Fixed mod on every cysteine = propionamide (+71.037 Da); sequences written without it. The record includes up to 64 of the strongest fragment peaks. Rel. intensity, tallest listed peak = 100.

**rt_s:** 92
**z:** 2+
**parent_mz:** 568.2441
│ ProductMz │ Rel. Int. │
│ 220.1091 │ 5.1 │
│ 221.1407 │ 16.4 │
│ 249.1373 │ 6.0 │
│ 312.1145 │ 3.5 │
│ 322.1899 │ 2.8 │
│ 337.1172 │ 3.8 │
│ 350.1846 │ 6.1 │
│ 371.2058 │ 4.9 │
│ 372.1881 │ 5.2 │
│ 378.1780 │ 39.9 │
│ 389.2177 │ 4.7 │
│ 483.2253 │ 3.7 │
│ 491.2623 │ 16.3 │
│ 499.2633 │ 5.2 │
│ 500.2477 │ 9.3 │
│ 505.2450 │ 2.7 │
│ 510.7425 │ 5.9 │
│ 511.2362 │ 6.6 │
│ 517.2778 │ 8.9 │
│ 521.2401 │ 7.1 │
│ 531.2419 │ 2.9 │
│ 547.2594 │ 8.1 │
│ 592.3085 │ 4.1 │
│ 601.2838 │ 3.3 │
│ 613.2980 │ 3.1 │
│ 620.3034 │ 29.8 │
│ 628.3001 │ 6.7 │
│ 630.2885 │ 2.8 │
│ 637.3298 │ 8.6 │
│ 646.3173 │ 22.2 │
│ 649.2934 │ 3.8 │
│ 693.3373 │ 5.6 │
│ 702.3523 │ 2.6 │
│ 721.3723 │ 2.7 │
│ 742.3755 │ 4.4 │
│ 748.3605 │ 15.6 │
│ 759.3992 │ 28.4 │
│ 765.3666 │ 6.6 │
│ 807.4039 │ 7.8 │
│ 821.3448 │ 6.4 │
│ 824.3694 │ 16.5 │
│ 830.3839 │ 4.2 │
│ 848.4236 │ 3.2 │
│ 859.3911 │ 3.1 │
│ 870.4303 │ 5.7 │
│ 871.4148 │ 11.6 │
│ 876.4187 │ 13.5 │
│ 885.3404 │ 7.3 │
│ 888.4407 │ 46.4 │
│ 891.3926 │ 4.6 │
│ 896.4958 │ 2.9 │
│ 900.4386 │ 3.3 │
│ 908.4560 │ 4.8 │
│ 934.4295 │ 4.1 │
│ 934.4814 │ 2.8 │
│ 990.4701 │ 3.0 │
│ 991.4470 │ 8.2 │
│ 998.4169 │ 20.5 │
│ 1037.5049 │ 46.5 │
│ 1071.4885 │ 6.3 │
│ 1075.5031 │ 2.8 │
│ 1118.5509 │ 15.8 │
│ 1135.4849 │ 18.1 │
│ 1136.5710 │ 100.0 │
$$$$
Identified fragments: 824.3694 -> y6 | 998.4169 -> y7 | 312.1145 -> b2 | 531.2419 -> y4-NH3 | 1135.4849 -> prec
Matches:
#1 HCFECAQR: more likely than not, 80%

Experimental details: Species sampled: Homo sapiens. Sample details: material: cerebral cortex; clinical group: chronic traumatic encephalopathy; extract: sarkosyl-insoluble fraction. The digestion used trypsin. Mass spectrometer: timsTOF Pro.